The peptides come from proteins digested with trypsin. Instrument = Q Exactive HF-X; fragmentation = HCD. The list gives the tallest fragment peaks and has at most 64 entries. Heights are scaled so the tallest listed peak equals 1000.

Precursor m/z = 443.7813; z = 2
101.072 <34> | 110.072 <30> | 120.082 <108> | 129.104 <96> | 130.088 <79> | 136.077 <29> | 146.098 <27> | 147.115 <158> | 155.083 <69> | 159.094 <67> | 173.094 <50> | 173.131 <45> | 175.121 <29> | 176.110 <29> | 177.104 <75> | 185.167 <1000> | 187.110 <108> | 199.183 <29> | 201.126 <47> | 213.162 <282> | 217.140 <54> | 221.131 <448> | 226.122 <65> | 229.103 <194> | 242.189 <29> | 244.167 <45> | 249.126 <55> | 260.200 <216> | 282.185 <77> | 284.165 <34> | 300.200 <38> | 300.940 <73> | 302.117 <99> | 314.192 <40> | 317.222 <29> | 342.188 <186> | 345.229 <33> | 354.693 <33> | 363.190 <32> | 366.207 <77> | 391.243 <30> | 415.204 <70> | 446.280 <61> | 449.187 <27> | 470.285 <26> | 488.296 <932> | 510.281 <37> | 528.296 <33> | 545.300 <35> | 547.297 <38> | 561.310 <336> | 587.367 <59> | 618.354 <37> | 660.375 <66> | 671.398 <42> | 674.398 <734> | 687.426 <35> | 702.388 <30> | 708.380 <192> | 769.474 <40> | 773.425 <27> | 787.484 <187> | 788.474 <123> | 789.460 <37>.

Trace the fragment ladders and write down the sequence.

The neutral mass of the precursor (m/z 443.7813, 2+) is 885.548 Da.

y ions in order from the C-terminus, measured from water plus a proton (19.018):
y1 147.115: +128.097 = K
y2 260.200: +113.085 = L/I
y3 391.243: +131.043 = M
y4 488.296: +97.053 = P
y5 587.367: +99.071 = V
y6 674.398: +87.031 = S
y7 787.484: +113.086 = L/I
Between the last y ion and the whole peptide (MH+): 99.07 = V

VLSVPMIK is the matched peptide, and its calculated mass is 885.536 Da. The steps do not tell L from I, so the letters chosen there are not shown by the ladders.

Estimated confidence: 99%
Peaks accounted for: 129.104 y1-H2O | 130.088 y1-NH3 | 147.115 y1 | 173.131 internal LS-CO | 185.167 a2 | 187.110 internal SV | 201.126 internal LS | 213.162 b2 | 229.103 internal PM | 242.189 y2-H2O | 260.200 y2 | 282.185 b3-H2O | 284.165 internal SVP | 342.188 internal PMI | 391.243 y3 | 415.204 internal SVPM | 470.285 y4-H2O | 488.296 y4 | 587.367 y5 | 674.398 y6 | 769.474 y7-H2O | 787.484 y7